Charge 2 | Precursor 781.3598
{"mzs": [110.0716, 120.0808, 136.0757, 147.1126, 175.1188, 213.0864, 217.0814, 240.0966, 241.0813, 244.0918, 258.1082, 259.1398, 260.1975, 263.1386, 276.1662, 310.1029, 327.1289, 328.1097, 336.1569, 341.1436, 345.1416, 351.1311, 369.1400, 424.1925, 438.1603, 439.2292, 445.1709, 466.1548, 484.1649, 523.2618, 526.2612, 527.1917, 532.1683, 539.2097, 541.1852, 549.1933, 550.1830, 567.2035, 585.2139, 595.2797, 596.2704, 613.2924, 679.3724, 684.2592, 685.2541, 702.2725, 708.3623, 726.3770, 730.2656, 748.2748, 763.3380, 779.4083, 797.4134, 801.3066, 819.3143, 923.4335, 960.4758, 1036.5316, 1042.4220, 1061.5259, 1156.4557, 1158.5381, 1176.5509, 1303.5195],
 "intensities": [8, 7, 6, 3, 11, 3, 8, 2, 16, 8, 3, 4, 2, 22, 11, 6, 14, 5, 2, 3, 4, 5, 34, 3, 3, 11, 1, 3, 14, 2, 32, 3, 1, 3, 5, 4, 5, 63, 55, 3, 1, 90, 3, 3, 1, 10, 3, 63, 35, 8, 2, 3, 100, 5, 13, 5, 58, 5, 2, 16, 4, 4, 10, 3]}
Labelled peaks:
- 175.1188: y1 +R
- 276.1662: y2 +T
- 439.2292: y3 +Y
- 526.2612: y4 +S
- 613.2924: y5 +S
- 726.3770: y6 +L
- 797.4134: y7 +A
- 960.4758: y8 +Y
- 1061.5259: y9 +T
- 1176.5509: y10 +D
- 258.1082: b2 +QE
- 259.1398: y2-NH3
- 595.2797: y5-H2O
- 596.2704: y5-NH3
- 708.3623: y6-H2O
- 779.4083: y7-H2O
- 1158.5381: y10-H2O
- 240.0966: b2-H2O
- 241.0813: b2-NH3
- 369.1400: b3-NH3
- 484.1649: b4-NH3
- 585.2139: b5-NH3
- 748.2748: b6-NH3
- 819.3143: b7-NH3
- 217.0814: internal-DT
- 244.0918: internal-QD
- 327.1289: internal-QDT-H2O
- 336.1569: internal-TYA
- 345.1416: internal-QDT
- 136.0757: imm Y
Best match: QEQDTYALSSYTR (0.99)
Modified residues: none | Calculated mass: 1560.7056 Da | Precursor error: -0.4 ppm | Share of listed intensity explained: 72% | Cleavages seen: 11 of 12 | Organism: Mus musculus | Order taken from the database: Q1-E2

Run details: The biological material was derived from Mus musculus. Sample conditions: material: whole brain lysate immunoprecipitate; treatment: control IgG IP; extract: gel plug in-gel tryptic digest. enzyme=trypsin. The instrument in this experiment was Q Exactive Plus; ions were fragmented by HCD.